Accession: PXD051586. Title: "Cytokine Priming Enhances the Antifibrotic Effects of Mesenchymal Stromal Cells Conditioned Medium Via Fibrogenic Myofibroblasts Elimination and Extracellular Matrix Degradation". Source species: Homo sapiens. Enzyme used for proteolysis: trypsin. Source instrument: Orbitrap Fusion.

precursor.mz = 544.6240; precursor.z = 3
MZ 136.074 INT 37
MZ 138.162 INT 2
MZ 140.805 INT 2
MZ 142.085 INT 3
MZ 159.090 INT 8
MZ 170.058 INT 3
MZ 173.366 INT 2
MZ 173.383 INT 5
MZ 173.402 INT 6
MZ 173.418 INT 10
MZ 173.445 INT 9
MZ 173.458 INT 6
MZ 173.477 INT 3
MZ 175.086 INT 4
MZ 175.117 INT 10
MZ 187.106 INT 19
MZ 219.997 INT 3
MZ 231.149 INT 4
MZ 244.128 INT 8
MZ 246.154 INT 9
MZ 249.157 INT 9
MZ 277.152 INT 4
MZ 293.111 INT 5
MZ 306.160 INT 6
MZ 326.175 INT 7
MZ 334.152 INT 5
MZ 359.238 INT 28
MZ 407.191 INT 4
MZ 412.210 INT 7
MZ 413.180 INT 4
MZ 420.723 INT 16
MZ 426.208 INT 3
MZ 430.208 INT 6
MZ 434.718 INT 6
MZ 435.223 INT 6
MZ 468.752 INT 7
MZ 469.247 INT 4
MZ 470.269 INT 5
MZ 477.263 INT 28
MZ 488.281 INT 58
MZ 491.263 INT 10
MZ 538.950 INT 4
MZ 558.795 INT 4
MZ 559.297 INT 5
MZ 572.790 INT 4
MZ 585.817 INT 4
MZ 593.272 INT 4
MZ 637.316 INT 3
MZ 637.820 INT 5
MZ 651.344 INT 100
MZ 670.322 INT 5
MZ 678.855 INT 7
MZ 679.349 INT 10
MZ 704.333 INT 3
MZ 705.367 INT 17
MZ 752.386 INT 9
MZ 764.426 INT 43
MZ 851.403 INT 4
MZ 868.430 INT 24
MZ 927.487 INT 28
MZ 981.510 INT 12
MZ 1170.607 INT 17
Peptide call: KFWGK[Carboxymethyl]YLYEIAR
Posterior probability: 70%
Observed mass: 1630.850 Da
Identified fragments:
m/z 175.117: y1
m/z 246.154: y2
m/z 359.238: y3
m/z 488.281: y4
m/z 651.344: y5
m/z 326.175: y5++
m/z 764.426: y6
m/z 927.487: y7
m/z 1170.607: y9
m/z 585.817: y9++
m/z 678.855: y10++
m/z 752.386: y11++
m/z 705.367: b5
m/z 868.430: b6
m/z 434.718: b6++
m/z 981.510: b7
m/z 491.263: b7++
m/z 572.790: b8++
m/z 637.316: b9++
m/z 470.269: y4-H2O
m/z 670.322: y10-NH3++
m/z 851.403: b6-NH3
m/z 426.208: b6-NH3++
m/z 538.950: precursor-NH3+++
m/z 244.128: int GK[Carboxymethyl]
m/z 249.157: int YL-CO
m/z 277.152: int YL
m/z 293.111: int YE
m/z 306.160: int FW-CO
m/z 334.152: int FW
m/z 407.191: int GK[Carboxymethyl]Y
m/z 430.208: int WGK[Carboxymethyl]
m/z 593.272: int WGK[Carboxymethyl]Y
m/z 136.074: imm. Y
m/z 159.090: imm. W
m/z 435.223: b6++ M+1
m/z 637.820: b9++ M+1